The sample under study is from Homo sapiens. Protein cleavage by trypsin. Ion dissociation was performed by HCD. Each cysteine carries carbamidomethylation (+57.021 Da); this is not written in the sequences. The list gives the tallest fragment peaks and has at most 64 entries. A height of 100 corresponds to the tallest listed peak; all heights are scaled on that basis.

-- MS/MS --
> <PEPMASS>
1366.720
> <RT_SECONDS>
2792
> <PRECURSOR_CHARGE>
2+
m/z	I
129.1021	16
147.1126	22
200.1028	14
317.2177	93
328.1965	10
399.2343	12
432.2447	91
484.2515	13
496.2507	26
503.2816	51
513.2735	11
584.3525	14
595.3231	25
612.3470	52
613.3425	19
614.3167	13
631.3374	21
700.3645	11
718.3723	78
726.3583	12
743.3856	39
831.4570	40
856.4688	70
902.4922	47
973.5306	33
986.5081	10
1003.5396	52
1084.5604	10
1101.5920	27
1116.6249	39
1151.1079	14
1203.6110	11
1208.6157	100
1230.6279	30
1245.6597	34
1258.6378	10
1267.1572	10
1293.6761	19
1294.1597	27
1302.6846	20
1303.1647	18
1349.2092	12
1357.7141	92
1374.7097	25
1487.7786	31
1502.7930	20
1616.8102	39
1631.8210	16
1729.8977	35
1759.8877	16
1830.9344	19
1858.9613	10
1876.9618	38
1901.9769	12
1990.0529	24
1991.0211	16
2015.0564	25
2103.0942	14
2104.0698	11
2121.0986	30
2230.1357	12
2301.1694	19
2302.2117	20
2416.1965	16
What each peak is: [(147.1126, "y1+"), (317.2177, "y3+"), (432.2447, "y4+"), (503.2816, "y5+"), (631.3374, "y6+"), (718.3723, "y7+"), (831.4570, "y8+"), (902.4922, "y9+"), (973.5306, "y10+"), (1101.5920, "y11+"), (1230.6279, "y12+"), (1487.7786, "y14+"), (1616.8102, "y15+"), (1729.8977, "y16+"), (1876.9618, "y17+"), (1990.0529, "y18+"), (2121.0986, "y19+"), (1267.1572, "y23++"), (1302.6846, "y24++"), (328.1965, "b3+"), (399.2343, "b4+"), (513.2735, "b5+"), (612.3470, "b6+"), (743.3856, "b7+"), (856.4688, "b8+"), (1003.5396, "b9+"), (1116.6249, "b10+"), (1245.6597, "b11+"), (1374.7097, "b12+"), (1502.7930, "b13+"), (1631.8210, "b14+"), (1759.8877, "b15+"), (1830.9344, "b16+"), (1901.9769, "b17+"), (2015.0564, "b18+"), (2230.1357, "b20+"), (2301.1694, "b21+"), (1151.1079, "b21++"), (2416.1965, "b22+"), (1208.6157, "b22++"), (1293.6761, "b24++"), (129.1021, "y1-H2O+"), (614.3167, "y6-NH3+"), (700.3645, "y7-H2O+"), (1084.5604, "y11-NH3+"), (1858.9613, "y17-H2O+"), (2103.0942, "y19-H2O+"), (2104.0698, "y19-NH3+"), (1258.6378, "y23-NH3++"), (1294.1597, "y24-NH3++"), (496.2507, "b5-NH3+"), (595.3231, "b6-NH3+"), (726.3583, "b7-NH3+"), (986.5081, "b9-NH3+"), (584.3525, "a6+"), (1357.7141, "parent-H2O++"), (200.1028, "internal-AQ")]
Sequences that fit:
1. KAQANVMLFLEEKEQAALSQAN(+0.98)GIK (0.99)
Formula: C119H198N32O39S
Monoisotopic mass: 2731.4215 Da
Intensity explained: 94%
Cleavages seen: 23 of 24
Precursor neutral mass: 2731.425 Da